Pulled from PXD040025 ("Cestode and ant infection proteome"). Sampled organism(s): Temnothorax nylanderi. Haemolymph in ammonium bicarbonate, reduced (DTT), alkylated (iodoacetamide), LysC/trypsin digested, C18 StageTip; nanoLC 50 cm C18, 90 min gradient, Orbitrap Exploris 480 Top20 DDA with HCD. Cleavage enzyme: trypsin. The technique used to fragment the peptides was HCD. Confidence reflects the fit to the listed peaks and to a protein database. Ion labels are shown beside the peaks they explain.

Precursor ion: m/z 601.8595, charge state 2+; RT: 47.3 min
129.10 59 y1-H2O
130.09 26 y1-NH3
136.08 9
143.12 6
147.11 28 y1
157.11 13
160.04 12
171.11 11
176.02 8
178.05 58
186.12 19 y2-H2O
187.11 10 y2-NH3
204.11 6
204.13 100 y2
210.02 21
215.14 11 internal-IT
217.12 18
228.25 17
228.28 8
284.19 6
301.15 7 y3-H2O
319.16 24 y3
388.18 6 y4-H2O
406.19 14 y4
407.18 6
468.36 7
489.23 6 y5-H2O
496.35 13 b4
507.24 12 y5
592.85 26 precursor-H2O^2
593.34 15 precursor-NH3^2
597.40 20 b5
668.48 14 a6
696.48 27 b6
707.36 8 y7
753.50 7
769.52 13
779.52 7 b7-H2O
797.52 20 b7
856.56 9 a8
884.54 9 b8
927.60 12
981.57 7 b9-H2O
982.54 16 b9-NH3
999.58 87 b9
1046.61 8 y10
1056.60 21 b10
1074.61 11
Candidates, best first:
- RIIITVTSDGK (firm)
Elemental formula: C52H95N15O17
Matched intensity: 71%
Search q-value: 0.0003
Stretches of unproven order: none